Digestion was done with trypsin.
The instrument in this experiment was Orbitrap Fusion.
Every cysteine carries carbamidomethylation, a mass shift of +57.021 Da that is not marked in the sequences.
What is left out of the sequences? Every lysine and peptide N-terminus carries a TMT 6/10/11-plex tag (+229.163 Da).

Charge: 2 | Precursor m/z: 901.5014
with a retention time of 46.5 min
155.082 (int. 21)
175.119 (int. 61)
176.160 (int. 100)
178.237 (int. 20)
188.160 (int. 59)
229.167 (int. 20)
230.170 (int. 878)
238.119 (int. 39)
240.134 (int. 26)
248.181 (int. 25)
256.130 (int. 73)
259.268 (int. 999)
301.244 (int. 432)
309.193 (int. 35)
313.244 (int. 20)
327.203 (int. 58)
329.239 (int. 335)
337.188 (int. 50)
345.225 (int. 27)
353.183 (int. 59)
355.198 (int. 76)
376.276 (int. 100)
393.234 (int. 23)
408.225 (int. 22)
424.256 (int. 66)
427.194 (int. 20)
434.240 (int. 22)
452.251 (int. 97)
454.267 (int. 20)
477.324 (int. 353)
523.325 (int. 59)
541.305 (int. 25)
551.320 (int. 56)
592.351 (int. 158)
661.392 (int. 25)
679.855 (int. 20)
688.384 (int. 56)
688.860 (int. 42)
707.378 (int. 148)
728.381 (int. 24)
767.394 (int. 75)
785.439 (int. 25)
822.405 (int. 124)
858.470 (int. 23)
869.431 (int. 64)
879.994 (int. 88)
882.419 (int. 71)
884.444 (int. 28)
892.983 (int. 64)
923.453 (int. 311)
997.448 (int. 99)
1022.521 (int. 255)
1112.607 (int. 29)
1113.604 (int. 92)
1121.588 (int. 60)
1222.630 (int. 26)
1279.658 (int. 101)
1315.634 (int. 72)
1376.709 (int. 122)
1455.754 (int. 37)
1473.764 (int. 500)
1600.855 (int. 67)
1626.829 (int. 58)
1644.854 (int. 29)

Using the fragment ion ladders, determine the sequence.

Neutral precursor mass: 1800.988 Da, from m/z 901.5014 at charge 2+.

y ladder (C-terminus first), start = water + proton (19.018):
y1 376.276: +357.258 = K(+229.16)
y2 477.324: +101.048 = T
y3 592.351: +115.027 = D
y4 707.378: +115.027 = D
y5 822.405: +115.027 = D
y6 923.453: +101.048 = T
y7 1022.521: +99.068 = V
y8 1121.588: +99.067 = V
y9 1222.630: +101.042 = T
y10 1279.658: +57.028 = G
y11 1376.709: +97.051 = P
y12 1473.764: +97.055 = P
Gap from the last y ion to MH+: 328.23 = V with the terminal +229.16

The matching peptide is VPPGTVVTDDDTK; 1800.987 Da is its calculated mass.

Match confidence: 99%
Peaks accounted for:
155.082,PG internal
230.170,tag ion
238.119,PGT-H2O internal
256.130,PGT internal
301.244,a1
329.239,b1
353.183,PPGT internal
355.198,PGTV internal
376.276,y1
452.251,PPGTV internal
454.267,PGTVV internal
477.324,y2
551.320,PPGTVV internal
592.351,y3
679.855,y11-H2O²⁺
688.860,y11²⁺
707.378,y4
728.381,y12-H2O²⁺
822.405,y5
892.983,prec-NH3²⁺
923.453,y6
1022.521,y7
1121.588,y8
1222.630,y9
1279.658,y10
1376.709,y11
1455.754,y12-H2O
1473.764,y12